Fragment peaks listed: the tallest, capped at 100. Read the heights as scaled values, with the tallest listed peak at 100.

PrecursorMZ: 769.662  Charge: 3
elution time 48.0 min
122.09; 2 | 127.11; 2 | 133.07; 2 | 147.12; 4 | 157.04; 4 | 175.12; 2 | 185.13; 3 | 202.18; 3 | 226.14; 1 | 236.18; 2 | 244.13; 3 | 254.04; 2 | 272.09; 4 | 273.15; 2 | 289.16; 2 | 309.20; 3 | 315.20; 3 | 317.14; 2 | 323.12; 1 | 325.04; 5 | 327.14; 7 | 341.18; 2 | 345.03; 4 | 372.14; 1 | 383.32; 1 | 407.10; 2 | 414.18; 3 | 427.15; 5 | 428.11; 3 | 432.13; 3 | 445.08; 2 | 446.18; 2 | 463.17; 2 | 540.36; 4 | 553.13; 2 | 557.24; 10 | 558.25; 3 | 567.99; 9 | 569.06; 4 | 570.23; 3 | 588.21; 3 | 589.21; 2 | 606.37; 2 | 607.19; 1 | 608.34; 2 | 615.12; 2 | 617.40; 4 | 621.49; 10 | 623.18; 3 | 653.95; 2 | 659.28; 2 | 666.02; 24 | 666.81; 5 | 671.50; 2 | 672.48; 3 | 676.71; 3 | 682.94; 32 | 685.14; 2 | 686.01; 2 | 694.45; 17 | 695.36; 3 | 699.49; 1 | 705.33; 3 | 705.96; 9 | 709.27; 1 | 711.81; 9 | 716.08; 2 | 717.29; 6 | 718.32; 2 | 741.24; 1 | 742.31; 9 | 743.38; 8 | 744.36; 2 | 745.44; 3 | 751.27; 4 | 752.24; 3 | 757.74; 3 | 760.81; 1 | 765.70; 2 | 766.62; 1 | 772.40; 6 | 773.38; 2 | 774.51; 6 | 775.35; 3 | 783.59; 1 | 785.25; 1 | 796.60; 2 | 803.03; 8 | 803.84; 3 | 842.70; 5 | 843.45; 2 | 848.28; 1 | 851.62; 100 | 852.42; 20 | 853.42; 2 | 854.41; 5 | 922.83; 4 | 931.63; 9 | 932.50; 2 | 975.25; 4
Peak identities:
y17++ 851.62
b15-H2O++ or y20+++ 682.94
y13++ 666.02
y14++ 694.45
y18+++ 621.49
y5 557.24
y21+++ 711.81
y18++ 931.63
y17+++ 567.99
b8-H2O 742.31
y16++ 803.03
y6 717.29
y7 854.41
y12++ 617.40
y2 272.09
a2 147.12
b6-H2O 588.21
y5 isotope 558.25
y6 isotope 718.32
ID: SSSPSC(+57.02)PGC(+57.02)GPPGPGAHC(+57.02)PSTPR
Estimated probability: 99%
Next best: none
Elemental formula: C92H143N31O33S3
Monoisotopic mass: 2305.9627 Da
Share of listed intensity explained: 53%
Backbone bonds with an ion: 11 of 22
Protein's organism: Mus musculus
Neutral mass: 2305.964 Da

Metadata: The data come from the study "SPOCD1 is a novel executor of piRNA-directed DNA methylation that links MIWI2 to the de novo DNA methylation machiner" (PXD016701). Derived from Mus musculus. Recorded for this sample: material: foetal testis; time: embryonic day 16.5; genotype: wild type; treatment: benzonase; extract: anti-HA immunoprecipitation. Protein cleavage by trypsin. Instrument = Orbitrap Fusion Lumos; fragmentation = HCD. MS2 resolution: low (0.5 m/z tolerance).